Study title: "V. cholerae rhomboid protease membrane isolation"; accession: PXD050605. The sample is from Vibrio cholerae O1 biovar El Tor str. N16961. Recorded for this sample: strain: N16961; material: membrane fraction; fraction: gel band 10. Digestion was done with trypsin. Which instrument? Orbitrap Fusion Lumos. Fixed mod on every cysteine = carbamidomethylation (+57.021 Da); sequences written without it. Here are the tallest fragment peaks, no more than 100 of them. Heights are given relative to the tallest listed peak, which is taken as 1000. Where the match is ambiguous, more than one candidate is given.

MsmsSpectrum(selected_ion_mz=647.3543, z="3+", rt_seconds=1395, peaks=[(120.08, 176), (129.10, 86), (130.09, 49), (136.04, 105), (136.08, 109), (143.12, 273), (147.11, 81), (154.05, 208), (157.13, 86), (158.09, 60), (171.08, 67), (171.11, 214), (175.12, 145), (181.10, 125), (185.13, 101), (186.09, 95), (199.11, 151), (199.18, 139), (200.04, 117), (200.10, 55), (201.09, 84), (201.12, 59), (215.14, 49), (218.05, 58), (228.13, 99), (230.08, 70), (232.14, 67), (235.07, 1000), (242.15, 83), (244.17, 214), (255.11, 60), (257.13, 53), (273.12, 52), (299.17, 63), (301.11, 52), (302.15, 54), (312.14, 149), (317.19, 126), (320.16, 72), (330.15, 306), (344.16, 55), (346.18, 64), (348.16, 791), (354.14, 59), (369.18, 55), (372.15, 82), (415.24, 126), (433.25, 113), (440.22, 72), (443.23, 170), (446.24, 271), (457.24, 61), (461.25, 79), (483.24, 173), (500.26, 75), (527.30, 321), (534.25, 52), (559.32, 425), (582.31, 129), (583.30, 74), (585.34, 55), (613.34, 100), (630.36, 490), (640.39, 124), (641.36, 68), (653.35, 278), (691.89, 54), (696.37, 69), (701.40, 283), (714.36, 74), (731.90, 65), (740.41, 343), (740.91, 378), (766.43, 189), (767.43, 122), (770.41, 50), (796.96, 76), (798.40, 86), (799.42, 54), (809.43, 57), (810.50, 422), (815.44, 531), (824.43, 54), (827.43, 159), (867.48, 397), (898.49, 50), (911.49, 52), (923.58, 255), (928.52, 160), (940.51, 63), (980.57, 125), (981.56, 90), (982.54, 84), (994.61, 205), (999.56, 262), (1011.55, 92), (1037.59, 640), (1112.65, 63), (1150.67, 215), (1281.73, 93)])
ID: SM[Oxidation]IIPTMIGLTIAVHNGR
Probability correct: 99%
PTMs: oxidation on M2; Explained intensity: 40%; Bond coverage: 16 of 17; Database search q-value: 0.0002; Taxon: Vibrio cholerae; Precursor neutral mass: 1939.041 Da; Residues the ladder does not order: S1-M2
Marked peaks:
158.09	y1-NH3
171.08	b2-CH4SO
175.12	y1
232.14	y2
235.07	b2
302.15	int. MIG
320.16	a3
330.15	b3-H2O
346.18	y3
348.16	b3
415.24	int. MIGL
443.23	b4-H2O
461.25	b4
483.24	y4
500.26	int. PTMIG
582.31	y5
613.34	int. PTMIGL
641.36	y12 2+
653.35	y6
691.89	y13 2+
740.41	y14 2+
740.91	y14 2+ 13C
766.43	y7
796.96	y15 2+
867.48	y8
980.57	y9
1037.59	y10
1150.67	y11
Likely interfering peptide: GDGAALGLLPWPK/2 at m/z 647.86, with y1 147.11, b3 230.08, y2 244.17, b4 301.11, b5 372.15, y4 527.30, y8 923.58, y9 994.61